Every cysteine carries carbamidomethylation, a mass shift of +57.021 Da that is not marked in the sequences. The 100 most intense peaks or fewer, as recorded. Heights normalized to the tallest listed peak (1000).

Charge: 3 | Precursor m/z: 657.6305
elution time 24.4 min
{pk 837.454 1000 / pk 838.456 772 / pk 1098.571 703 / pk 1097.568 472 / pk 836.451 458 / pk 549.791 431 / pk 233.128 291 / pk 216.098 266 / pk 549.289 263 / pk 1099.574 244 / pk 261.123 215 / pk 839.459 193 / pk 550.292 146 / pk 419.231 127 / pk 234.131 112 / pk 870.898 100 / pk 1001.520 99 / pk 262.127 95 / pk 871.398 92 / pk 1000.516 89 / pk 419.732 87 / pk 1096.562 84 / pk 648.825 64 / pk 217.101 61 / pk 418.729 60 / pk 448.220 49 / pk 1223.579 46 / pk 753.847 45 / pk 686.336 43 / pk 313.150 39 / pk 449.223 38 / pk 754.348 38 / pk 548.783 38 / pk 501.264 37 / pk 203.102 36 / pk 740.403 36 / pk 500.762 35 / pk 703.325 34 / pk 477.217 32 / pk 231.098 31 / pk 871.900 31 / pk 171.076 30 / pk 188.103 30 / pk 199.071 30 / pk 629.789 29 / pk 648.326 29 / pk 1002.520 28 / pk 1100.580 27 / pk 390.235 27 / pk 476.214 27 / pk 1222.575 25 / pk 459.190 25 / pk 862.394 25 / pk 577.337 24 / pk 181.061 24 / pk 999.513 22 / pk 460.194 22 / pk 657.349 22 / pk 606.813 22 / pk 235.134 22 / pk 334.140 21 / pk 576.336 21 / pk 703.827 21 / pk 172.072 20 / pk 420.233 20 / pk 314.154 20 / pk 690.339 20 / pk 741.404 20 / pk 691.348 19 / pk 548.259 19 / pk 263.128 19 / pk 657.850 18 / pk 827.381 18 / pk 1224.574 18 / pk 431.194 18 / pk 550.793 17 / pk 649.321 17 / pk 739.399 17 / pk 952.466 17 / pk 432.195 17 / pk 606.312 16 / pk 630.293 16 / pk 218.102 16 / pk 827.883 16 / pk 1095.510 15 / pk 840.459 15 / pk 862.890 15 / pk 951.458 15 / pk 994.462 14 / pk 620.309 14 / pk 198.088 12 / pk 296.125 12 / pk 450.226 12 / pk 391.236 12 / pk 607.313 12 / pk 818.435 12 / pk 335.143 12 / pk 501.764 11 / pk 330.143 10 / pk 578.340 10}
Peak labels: 686.336 [y5+] | 994.462 [y8+ +GNH] | 1095.510 [y9+ +T] | 548.259 [y9++] | 629.789 [y10++ +Y] | 703.325 [y11++ +F] | 753.847 [y12++ +T] | 827.381 [y13++ +F] | 870.898 [y14++ +S] | 231.098 [b2+ +TE] | 203.102 [a2+] | 630.293 [y10++ iso1] | 703.827 [y11++ iso1] | 754.348 [y12++ iso1] | 827.883 [y13++ iso1] | 871.398 [y14++ iso1] | 871.900 [y14++ iso2]
Possible sequences:
  TESFTFYTGNHPHNYR (fairly confident, 90%)
Intensity explained: 7%; Source protein: Uncharacterized protein (FEAC_24950, A0A0D8FU75); Position in protein: 178-193; Species: Ferrimicrobium acidiphilum; Termini: one end was not made by the enzyme; Order not shown by the fragments: T1-E2, G9-H11, P12-R16

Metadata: Sample: Ferrimicrobium acidiphilum DSM 19497. The digestion used trypsin. The instrument was Orbitrap Fusion, and the fragmentation method was HCD.